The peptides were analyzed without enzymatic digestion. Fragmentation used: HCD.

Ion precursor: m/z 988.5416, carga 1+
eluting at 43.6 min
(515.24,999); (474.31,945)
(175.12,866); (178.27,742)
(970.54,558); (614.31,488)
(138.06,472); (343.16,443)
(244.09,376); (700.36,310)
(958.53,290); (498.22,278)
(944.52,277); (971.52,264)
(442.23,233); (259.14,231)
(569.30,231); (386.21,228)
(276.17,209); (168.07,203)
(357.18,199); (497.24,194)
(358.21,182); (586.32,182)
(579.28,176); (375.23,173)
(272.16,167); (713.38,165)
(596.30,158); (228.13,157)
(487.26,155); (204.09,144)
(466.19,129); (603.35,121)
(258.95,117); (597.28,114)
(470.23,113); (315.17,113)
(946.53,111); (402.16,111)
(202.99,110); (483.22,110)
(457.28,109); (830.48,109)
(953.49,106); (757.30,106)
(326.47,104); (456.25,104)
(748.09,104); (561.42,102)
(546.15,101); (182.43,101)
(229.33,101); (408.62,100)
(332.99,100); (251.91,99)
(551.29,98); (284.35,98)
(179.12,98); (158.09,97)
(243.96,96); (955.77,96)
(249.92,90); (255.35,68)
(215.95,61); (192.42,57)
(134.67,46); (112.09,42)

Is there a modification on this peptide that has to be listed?
Negative.

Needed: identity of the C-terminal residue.
R, that is, arginine.

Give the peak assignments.
imm R-NH3 = 112.09 | y1 = 175.12 | int(IN) = 228.13 | int(NE) = 244.09 | b3 = 272.16 | y2 = 276.17 | int(NEV) = 343.16 | int(INE) = 357.18 | a4 = 358.21 | y3 = 375.23 | b4 = 386.21 | int(INEV) = 456.25 | y4-NH3 = 457.28 | y4 = 474.31 | b5-H2O = 497.24 | b5-NH3 = 498.22 | b5 = 515.24 | y5-NH3 = 586.32 | b6-H2O = 596.30 | b6-NH3 = 597.28 | y5 = 603.35 | b6 = 614.31 | y6-NH3 = 700.36 | b7 = 713.38 | y7 = 830.48 | precursor-H2O = 970.54 | precursor-NH3 = 971.52

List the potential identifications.
SAINEVVTR - 99%